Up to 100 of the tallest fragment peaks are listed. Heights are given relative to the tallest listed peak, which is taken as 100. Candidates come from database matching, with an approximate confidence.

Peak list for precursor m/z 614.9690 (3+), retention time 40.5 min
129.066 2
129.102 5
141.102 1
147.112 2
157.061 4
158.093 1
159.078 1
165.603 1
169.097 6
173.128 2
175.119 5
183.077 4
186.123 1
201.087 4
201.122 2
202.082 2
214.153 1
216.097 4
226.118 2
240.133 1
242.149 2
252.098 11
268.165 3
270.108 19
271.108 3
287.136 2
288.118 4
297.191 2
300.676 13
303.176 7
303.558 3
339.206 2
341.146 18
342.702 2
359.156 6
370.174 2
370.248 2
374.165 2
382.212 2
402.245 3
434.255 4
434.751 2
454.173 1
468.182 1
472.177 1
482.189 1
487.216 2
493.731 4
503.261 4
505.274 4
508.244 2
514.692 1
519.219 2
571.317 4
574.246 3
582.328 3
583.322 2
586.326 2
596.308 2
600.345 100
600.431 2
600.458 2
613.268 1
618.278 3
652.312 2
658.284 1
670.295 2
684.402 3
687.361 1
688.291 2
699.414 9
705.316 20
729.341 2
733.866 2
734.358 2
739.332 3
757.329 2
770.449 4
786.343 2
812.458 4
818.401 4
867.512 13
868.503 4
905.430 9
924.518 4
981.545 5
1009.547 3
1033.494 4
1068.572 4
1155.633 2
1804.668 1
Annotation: 175.119 (y(1) +R), 303.176 (y(2) +Q), 402.245 (y(3) +V), 600.345 (y(5) +PT), 300.676 (y(5)++), 699.414 (y(6) +V), 770.449 (y(7) +A), 867.512 (y(8) +P), 434.255 (y(8)++), 924.518 (y(9) +G), 981.545 (y(10) +G), 1068.572 (y(11) +S), 201.087 (b(2) +[Acetyl]-AS), 288.118 (b(3) +S), 359.156 (b(4) +A), 487.216 (b(5) +Q), 574.246 (b(6) +S), 688.291 (b(8) +GG), 158.093 (y(1)-NH3), 582.328 (y(5)-H2O), 583.322 (y(5)-NH3), 733.866 (y(16)-H2O++), 734.358 (y(16)-NH3++), 183.077 (b(2)-H2O), 270.108 (b(3)-H2O), 341.146 (b(4)-H2O), 141.102 (internal PA-CO), 159.078 (internal SA), 169.097 (internal PA), 173.128 (internal TV-CO), 201.122 (internal TV), 202.082 (internal SGG), 216.097 (internal QS), 226.118 (internal GPA), 268.165 (internal PAV), 287.136 (internal SAQ), 374.165 (internal SSAQ)
Likeliest peptide: [Acetyl]-ASSAQSGGSSGGPAVPTVQR
Est. probability: 99%
Also possible: none
Mods: acetylation on the N-terminus
Formula: C74H123N25O30
Calculated mass: 1841.8868 Da
Error: -0.9 ppm
Explained intensity: 63%
Bonds covered: 16 of 19
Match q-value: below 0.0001
Source protein: Staphylococcal nuclease domain-containing protein 1 (SND1, Q863B3)
Residues: 2-21
Species: Bos taurus
Measured neutral mass: 1841.885 Da
Apparently also in the isolation window: KQISNLQQSISDAEQR, charge 3, m/z 615.65; its peaks: 571.317 (b(5)), 684.402 (b(6)), 705.316 (y(6)), 812.458 (b(7)), 818.401 (y(7)), 905.430 (y(8)), 1033.494 (y(9))

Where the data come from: The sample originates from Bos taurus. Conditions of this sample: strain: German Holstein; material: kidney cortex and medulla; medium: total mixed ration, 15% crude protein. The proteins had been digested by trypsin. Analysis was carried out on Q Exactive HF.